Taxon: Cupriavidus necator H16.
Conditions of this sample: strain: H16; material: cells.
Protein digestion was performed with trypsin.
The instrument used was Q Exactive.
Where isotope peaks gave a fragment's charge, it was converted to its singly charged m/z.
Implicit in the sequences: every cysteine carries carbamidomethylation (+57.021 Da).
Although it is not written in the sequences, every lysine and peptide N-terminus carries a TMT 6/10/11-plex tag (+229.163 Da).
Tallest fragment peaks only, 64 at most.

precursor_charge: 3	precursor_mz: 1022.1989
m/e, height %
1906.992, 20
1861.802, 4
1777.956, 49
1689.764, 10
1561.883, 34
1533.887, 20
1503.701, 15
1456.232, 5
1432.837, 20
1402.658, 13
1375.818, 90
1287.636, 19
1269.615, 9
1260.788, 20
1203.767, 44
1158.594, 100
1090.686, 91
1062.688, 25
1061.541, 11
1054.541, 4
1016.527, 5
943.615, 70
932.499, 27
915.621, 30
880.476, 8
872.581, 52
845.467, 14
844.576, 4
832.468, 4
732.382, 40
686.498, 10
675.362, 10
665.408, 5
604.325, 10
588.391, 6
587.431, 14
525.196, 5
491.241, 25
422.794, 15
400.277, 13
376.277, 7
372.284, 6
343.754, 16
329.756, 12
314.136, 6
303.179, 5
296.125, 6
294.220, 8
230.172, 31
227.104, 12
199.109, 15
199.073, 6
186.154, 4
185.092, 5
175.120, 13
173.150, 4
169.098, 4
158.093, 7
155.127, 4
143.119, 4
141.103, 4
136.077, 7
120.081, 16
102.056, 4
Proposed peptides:
- KVWAFLGDGETDEPESLGAIGMAGR (0.99)
Molecular formula: C130[13C]8H216N32[15N]2O42S; Theoretical neutral mass: 3063.5741 Da; Precursor mass error: +0.2 ppm; Matched intensity: 89%; Cleavages seen: 22 of 24; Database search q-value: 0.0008; From protein: Pyruvate dehydrogenase E1 component (pdhA, Q59097); Taxon: Cupriavidus necator; Residues the ladder does not order: G21-M22, A23-G24
Labelled peaks: E immonium 102.056; F immonium 120.081; y1-NH3 158.093; y1 175.120; int(EP-CO) 199.109; int(EP) 227.104; tag ion 230.172; b1^2 294.220; int(PES-H2O) 296.125; y3 303.179; int(PES) 314.136; b2^2 343.754; y5 491.241; b1 587.431; y6 604.325; y7 675.362; b2 686.498; y8 732.382; a3 844.576; y9 845.467; b3 872.581; b12-H2O^2 880.476; a4 915.621; y10 932.499; b4 943.615; precursor-NH3^3 1016.527; y11 1061.541; a5 1062.688; b5 1090.686; y12 1158.594; b6 1203.767; b7 1260.788; y13-H2O 1269.615; y13 1287.636; b8 1375.818; y14 1402.658; b9 1432.837; y15 1503.701; a10 1533.887; b10 1561.883; y17 1689.764; b12 1777.956; b13 1906.992